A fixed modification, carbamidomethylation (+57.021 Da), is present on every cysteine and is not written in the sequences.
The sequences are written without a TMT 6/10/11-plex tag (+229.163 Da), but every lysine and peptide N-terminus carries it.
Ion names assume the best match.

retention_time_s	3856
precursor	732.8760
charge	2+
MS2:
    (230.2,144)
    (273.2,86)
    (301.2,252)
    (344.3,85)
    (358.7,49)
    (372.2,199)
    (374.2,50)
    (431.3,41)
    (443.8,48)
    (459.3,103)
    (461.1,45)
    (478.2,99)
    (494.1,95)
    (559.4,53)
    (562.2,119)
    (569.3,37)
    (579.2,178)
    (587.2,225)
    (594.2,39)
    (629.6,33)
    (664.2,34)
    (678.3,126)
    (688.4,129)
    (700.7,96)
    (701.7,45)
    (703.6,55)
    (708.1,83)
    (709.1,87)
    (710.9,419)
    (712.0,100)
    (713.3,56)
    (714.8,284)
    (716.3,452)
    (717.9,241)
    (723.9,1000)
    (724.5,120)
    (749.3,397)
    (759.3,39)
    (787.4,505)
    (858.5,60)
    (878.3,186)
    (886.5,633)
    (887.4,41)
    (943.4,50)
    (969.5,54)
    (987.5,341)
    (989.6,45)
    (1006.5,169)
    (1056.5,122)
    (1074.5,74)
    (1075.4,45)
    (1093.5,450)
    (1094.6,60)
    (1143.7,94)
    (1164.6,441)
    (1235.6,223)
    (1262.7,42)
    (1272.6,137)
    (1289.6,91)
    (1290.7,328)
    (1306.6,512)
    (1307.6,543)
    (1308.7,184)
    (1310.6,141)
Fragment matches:
mz,ion
273.2,a1
301.2,b1
344.3,a2
372.2,b2
374.2,y3-NH3
431.3,a3
459.3,b3
461.1,y4-NH3
478.2,y4
559.4,a4
562.2,y5-NH3
569.3,b4-H2O
579.2,y5
587.2,b4
678.3,y6
688.4,a5
716.3,b5
723.9,precursor-H2O++
749.3,y7
759.3,a6
787.4,b6
858.5,a7
878.3,y8
886.5,b7
887.4,b7 13C
969.5,b8-H2O
987.5,b8
989.6,y9-NH3
1006.5,y9
1056.5,b9-H2O
1074.5,b9
1093.5,y10
1094.6,y10 13C
1164.6,y11
1272.6,b11-H2O
1290.7,b11
Match: AASQEAVTSSER (confidence 0.99)
Calculated monoisotopic mass: 1463.7419 Da | Error: -3.0 ppm | Explained intensity: 65% | Bond coverage: 10 of 11 | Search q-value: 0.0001 | Protein match: GPI-anchor transamidase component PIGS (Pigs, Q5XI31) | Location: 489-500 | Species: Rattus norvegicus | Precursor neutral mass: 1463.737 Da | Residues the ladder does not order: S10-E11

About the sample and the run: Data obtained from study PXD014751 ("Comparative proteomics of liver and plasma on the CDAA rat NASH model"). This sample is of Rattus norvegicus origin. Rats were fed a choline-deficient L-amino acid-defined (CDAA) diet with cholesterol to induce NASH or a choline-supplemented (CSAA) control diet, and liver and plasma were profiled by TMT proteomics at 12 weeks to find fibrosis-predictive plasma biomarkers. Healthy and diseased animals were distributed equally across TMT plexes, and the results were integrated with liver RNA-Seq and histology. Sample conditions: strain: Han Wistar (RjHan:WI); time: 12 weeks on diet; diet: CDAA and CSAA animals mixed in one TMT plex. Cleavage enzyme: trypsin. How were the spectra acquired? On Orbitrap Fusion Lumos, using CID. MS2 resolution: low (0.5 m/z tolerance).